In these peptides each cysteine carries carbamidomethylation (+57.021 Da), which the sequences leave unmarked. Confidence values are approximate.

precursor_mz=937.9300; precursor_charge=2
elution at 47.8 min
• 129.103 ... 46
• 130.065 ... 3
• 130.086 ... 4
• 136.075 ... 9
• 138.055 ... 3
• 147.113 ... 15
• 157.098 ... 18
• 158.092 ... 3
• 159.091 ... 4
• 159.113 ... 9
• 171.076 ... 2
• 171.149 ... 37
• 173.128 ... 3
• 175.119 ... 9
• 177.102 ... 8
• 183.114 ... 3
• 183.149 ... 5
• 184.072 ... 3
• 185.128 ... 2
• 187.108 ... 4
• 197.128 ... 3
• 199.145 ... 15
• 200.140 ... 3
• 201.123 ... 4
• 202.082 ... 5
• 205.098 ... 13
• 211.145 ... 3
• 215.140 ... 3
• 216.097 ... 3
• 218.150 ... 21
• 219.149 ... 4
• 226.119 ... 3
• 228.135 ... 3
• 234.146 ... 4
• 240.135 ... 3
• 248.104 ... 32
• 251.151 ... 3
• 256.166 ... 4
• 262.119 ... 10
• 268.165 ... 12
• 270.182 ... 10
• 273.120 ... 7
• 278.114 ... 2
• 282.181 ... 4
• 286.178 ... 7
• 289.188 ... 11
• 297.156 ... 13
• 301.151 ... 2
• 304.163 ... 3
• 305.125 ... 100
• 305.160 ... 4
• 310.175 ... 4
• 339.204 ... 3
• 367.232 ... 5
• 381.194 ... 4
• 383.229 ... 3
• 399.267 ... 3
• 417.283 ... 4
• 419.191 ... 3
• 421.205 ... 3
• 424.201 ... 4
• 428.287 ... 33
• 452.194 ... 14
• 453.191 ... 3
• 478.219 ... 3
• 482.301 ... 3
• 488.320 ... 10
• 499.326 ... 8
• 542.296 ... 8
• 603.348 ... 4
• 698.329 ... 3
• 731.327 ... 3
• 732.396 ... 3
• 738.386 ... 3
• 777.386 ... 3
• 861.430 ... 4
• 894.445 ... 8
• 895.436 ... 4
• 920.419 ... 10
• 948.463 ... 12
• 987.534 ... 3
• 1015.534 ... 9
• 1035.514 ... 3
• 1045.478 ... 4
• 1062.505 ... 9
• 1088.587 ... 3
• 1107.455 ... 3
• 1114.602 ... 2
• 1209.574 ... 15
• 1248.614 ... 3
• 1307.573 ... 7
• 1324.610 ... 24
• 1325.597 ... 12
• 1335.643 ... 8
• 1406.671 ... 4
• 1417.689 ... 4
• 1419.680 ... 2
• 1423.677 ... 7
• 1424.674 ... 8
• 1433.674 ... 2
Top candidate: [Carbamyl]-GFGFVDFNSEEDAKAAK (0.99)
Mods: carbamylation on the N-terminus
Precursor error: -1.5 ppm
Bonds covered: 15 of 16
Measured neutral mass: 1873.845 Da
Order taken from the database: G1-F2
Peak assignments:
305.125,b3
129.103,y1-H2O
248.104,b2
1324.610,y12
218.150,y2
1209.574,y11
147.113,y1
452.194,b4
948.463,y9
289.188,y3
488.320,y5
1062.505,y10
1424.674,y13 13C
1307.573,y12-NH3
1423.677,y13
130.086,y1-NH3
424.201,a4
603.348,y6
201.123,y2-NH3
417.283,y4
861.430,y8
1045.478,y10-NH3
1406.671,y13-NH3
419.191,internal GFVD
200.140,y2-H2O
732.396,y7

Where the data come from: The sample is from Homo sapiens. The sample: material: lung tissue; clinical group: lung squamous cell carcinoma tumor; method: label-free LC-MS/MS, Q Exactive, basic reversed-phase fractionation; fraction: bRPLC fraction 02. The enzyme used for digestion was trypsin. The experiment used HCD for fragmentation.